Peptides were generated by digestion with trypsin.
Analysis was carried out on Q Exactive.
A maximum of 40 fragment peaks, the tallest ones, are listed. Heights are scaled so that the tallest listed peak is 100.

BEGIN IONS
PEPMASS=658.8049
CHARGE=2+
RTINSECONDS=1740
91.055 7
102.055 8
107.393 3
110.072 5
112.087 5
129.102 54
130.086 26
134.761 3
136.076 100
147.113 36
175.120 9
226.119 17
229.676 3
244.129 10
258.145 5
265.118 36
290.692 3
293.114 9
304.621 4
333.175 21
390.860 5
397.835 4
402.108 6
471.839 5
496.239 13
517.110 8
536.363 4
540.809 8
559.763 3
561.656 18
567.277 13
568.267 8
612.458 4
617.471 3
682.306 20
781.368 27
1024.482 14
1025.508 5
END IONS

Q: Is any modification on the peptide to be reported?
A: No modification to report.

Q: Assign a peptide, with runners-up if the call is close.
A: YEDKVDAYGEK
Est. probability: 0.99

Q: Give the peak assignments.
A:
mz,ion
102.06,imm E
129.10,y1-H2O
130.09,y1-NH3
136.08,imm Y
147.11,y1
244.13,internal DK
258.15,y2-H2O
265.12,a2
293.11,b2
333.18,y3
496.24,y4
567.28,y5
568.27,y10-H2O²⁺
682.31,y6
781.37,y7
1024.48,y9

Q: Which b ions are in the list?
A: b2.

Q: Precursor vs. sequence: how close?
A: The theoretical m/z is 658.8039, which gives an error of +1.5 ppm.

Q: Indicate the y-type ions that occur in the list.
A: y1, y3, y4, y5, y6, y7 and y9.

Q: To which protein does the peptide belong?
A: Reticulon-like protein B4 (RTNLB4, Q9FFS0), residues 213 to 223; number of other genes with the same peptide: 1.